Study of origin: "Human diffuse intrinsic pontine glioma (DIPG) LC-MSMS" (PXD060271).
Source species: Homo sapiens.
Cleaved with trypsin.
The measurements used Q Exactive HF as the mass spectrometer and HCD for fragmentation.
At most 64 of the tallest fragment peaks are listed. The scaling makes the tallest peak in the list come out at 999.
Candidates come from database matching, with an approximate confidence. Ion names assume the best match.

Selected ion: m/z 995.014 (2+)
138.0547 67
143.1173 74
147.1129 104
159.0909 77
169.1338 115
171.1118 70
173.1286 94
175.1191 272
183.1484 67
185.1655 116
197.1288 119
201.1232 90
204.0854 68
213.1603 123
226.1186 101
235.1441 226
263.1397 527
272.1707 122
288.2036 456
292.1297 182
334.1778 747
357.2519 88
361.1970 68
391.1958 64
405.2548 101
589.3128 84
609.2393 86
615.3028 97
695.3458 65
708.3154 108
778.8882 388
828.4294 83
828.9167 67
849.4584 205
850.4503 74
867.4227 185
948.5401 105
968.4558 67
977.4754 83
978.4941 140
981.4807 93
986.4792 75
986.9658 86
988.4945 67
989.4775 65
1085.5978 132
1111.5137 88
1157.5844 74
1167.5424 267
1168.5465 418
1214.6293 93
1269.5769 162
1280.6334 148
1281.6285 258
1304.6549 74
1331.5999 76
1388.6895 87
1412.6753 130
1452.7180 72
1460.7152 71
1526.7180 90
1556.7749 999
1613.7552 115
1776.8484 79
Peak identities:
- y1 +R, 175.1191
- y2 +L, 288.2036
- y4 +WD, 589.3128
- y6 +FI, 849.4584
- y7 +V, 948.5401
- y8 +H, 1085.5978
- y9 +E, 1214.6293
- y10 +C[Propionamide], 1388.6895
- y12 +PA, 1556.7749
- y12^2, 778.8882
- y13^2 +V, 828.4294
- b2 +YV, 263.1397
- b3 +A, 334.1778
- a2, 235.1441
- p-17^2, 986.4792
- int(VA-28), 143.1173
- int(VP-28), 169.1338
- int(VA), 171.1118
- int(VP), 197.1288
- int(PAC[Propionamide]EHV), 708.3154
- Imm-W, 159.0909
Rank 1: YVAVPAC[Propionamide]EHVFIWDLR
Posterior probability: 0.99
Runners-up: none
Molecular formula: C94H137N23O23S | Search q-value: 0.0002 | From protein: WD repeat-containing protein 3 (WDR3, Q9UNX4) | Species: Homo sapiens | Precursor neutral mass: 1988.013 Da | Residues whose order the peaks leave open: Y1-V2, P5-A6, F11-I12, W13-D14